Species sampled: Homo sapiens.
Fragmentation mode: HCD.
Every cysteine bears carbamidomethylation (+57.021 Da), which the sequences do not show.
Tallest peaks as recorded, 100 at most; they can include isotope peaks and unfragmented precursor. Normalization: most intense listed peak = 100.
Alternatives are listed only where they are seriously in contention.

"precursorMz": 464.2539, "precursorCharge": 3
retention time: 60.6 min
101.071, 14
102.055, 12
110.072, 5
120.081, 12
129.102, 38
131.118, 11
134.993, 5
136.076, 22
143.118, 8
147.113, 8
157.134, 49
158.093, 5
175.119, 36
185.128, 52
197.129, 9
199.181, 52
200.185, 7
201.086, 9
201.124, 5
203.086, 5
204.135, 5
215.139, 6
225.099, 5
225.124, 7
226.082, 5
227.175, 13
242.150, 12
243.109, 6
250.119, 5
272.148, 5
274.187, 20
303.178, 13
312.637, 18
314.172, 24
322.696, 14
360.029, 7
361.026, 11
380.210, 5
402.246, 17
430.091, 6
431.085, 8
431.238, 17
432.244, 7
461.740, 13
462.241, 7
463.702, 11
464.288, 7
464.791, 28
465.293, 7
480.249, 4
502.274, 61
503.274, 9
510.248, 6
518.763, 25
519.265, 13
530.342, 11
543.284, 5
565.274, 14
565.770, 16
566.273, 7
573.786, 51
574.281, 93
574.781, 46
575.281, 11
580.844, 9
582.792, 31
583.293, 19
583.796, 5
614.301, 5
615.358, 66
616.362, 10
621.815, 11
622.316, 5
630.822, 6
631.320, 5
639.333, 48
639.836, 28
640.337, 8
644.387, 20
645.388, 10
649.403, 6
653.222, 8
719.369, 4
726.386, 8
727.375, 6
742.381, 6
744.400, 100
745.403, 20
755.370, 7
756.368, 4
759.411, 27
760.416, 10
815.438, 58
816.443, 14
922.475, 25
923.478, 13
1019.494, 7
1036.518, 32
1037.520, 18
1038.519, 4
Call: ILQNYDNKQVR (0.99)
Molecular formula: C60H99N19O19 | Calculated monoisotopic mass: 1389.7365 Da | Explained intensity: 48% | Bond coverage: 10 of 10 | Measured neutral mass: 1389.740 Da
Peak labels:
101.071: imm(Q)
136.076: imm(Y)
158.093: y1-NH3
175.119: y1
199.181: a2
200.185: a2 13C
227.175: b2
242.150: int. LQ
243.109: int. QN
274.187: y2
322.696: y5++
380.210: y6++
402.246: y3
461.740: y7++
462.241: y7++ 13C
510.248: y8-NH3++
518.763: y8++
519.265: y8++ 13C
530.342: y4
573.786: y9-H2O++
574.281: y9-NH3++
574.781: y9-NH3++ 13C
575.281: y9-NH3++ 13C2
582.792: y9++
583.293: y9++ 13C
583.796: y9++ 13C2
630.822: y10-NH3++
631.320: y10-NH3++ 13C
639.333: y10++
639.836: y10++ 13C
640.337: y10++ 13C2
644.387: y5
645.388: y5 13C
742.381: y6-NH3
759.411: y6
760.416: y6 13C
922.475: y7
923.478: y7 13C
1019.494: y8-NH3
1036.518: y8
1037.520: y8 13C
1038.519: y8 13C2